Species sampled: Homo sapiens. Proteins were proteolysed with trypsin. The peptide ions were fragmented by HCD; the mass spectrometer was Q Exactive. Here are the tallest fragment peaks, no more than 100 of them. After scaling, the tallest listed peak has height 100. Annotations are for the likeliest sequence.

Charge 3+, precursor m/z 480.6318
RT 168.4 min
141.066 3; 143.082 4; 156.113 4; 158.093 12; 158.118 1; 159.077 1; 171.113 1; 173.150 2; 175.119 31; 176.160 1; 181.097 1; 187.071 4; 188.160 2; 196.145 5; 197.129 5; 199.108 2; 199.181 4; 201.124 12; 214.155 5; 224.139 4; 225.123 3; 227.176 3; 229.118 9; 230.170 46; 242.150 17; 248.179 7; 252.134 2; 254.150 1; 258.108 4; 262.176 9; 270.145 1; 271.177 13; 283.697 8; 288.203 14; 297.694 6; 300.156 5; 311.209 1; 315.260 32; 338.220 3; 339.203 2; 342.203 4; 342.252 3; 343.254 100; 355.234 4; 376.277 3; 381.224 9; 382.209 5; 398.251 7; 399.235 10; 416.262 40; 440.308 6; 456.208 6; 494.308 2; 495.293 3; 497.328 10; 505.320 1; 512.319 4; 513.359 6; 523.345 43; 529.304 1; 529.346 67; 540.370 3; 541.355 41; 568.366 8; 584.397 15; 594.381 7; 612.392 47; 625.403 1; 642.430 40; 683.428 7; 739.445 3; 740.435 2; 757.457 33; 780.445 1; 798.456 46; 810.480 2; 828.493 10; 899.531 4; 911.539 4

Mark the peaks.
175.119 (y(1)+ +R), 288.203 (y(2)+ +I), 416.262 (y(3)+ +Q), 529.346 (y(4)+ +L), 642.430 (y(5)+ +L), 757.457 (y(6)+ +D), 828.493 (y(7)+ +A), 899.531 (y(8)+ +A), 343.254 (b(1)+ +[TMT6plex]-L), 440.308 (b(2)+ +P), 541.355 (b(3)+ +T), 612.392 (b(4)+ +A), 683.428 (b(5)+ +A), 798.456 (b(6)+ +D), 911.539 (b(7)+ +L), 158.093 (y(1)-NH3+), 271.177 (y(2)-NH3+), 398.251 (y(3)-H2O+), 399.235 (y(3)-NH3+), 512.319 (y(4)-NH3+), 625.403 (y(5)-NH3+), 739.445 (y(6)-H2O+), 740.435 (y(6)-NH3+), 810.480 (y(7)-H2O+), 523.345 (b(3)-H2O+), 594.381 (b(4)-H2O+), 780.445 (b(6)-H2O+), 315.260 (a(1)+), 513.359 (a(3)+), 584.397 (a(4)+), 143.082 (int AA), 159.077 (int AD-CO), 171.113 (int PT-CO), 181.097 (int PT-H2O), 187.071 (int AD), 199.108 (int PT), 199.181 (int LL-CO), 201.124 (int DL-CO), 214.155 (int LQ-CO), 227.176 (int LL), 229.118 (int DL), 242.150 (int LQ), 252.134 (int PTA-H2O), 258.108 (int AAD), 270.145 (int PTA), 300.156 (int ADL), 342.203 (int DLL), 355.234 (int LLQ), 456.208 (int PTAAD), 230.170 (tag ion)

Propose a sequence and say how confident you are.
[TMT6plex]-LPTAADLLQIR
Assignment confidence: very strong, 99%

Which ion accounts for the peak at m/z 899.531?
m/z 899.531 represents y(8)+, namely the last 8 residues (AADLLQIR), charge 1+.

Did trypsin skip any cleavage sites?
It has none.